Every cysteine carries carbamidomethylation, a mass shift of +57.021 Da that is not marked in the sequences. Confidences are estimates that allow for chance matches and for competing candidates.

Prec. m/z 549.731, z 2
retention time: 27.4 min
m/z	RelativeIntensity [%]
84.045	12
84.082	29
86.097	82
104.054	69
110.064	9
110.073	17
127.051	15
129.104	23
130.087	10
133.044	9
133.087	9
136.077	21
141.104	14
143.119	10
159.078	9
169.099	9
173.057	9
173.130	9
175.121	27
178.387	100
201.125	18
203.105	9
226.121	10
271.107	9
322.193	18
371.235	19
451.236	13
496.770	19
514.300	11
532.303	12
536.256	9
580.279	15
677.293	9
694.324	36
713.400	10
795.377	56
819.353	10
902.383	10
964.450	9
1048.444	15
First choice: GDMTNEEFR
Probability: 0.99
Other possibilities: none in contention
Modifications: none
Molecular formula: C44H67N13O18S
Theoretical neutral mass: 1097.4448 Da
Intensity explained: 33%
Backbone bonds with an ion: 7 of 8
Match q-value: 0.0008
Protein: Cathepsin L2 (CTSV, O60911)
Protein's organism: Homo sapiens
Observed mass: 1097.447 Da
Residues whose order the peaks leave open: G1-D2
Marked peaks: 175.121: y_1, 322.193: y_2, 451.236: y_3, 580.279: y_4, 694.324: y_5, 795.377: y_6, 173.057: b_2, 677.293: y_5-NH3, 84.045: immonium E-H2O, 104.054: immonium M

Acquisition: The origin of the sample is Homo sapiens. Experimental condition: material: facial skin (microdermabrasion sample). Enzyme: trypsin. Instrument used: Orbitrap Fusion Lumos. Fragmentation used: HCD.